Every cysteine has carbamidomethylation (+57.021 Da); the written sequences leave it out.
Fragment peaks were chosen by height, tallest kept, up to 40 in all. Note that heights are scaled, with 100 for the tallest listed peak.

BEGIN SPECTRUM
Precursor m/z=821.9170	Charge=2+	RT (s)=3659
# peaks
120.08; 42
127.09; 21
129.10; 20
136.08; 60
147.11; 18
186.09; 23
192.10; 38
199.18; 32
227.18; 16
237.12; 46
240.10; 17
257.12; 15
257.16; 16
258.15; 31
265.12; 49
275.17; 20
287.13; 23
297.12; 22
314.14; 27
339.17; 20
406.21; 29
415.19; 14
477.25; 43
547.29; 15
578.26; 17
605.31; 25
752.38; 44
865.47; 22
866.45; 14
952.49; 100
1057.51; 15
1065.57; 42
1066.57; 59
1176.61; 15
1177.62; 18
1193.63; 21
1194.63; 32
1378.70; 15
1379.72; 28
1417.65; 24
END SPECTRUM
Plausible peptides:
  YTGQQISLFQAMQK: confident, 99%
Calculated mass: 1641.8185 Da
Share of listed intensity explained: 68%
Cleavages seen: 11 of 13
Measured neutral mass: 1641.819 Da
Order not fixed by the main ion series: Y1-T2, G3-Q4
Peaks accounted for:
* 147.11 = y1
* 275.17 = y2
* 406.21 = y3
* 477.25 = y4
* 605.31 = y5
* 752.38 = y6
* 865.47 = y7
* 952.49 = y8
* 1065.57 = y9
* 1193.63 = y10
* 265.12 = b2
* 578.26 = b5
* 129.10 = y1-H2O
* 257.16 = y2-H2O
* 258.15 = y2-NH3
* 1176.61 = y10-NH3
* 237.12 = a2
* 186.09 = int. GQ
* 257.12 = int. QQ
* 287.13 = int. TGQ
* 314.14 = int. GQQ
* 415.19 = int. TGQQ
* 120.08 = imm F
* 136.08 = imm Y
* 1177.62 = y10-NH3 M+1

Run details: Sample: Homo sapiens. Experimental condition: strain: HCA2-hTert; material: primary fibroblasts; genotype: ATG7 knockout; treatment: heavy SILAC labeling (13C6 Arg, 13C6 Lys); time: 4 days of labeling; medium: SILAC MEM with 15% dialyzed FBS; setting: confluent quiescent culture. Peptides were fragmented with HCD.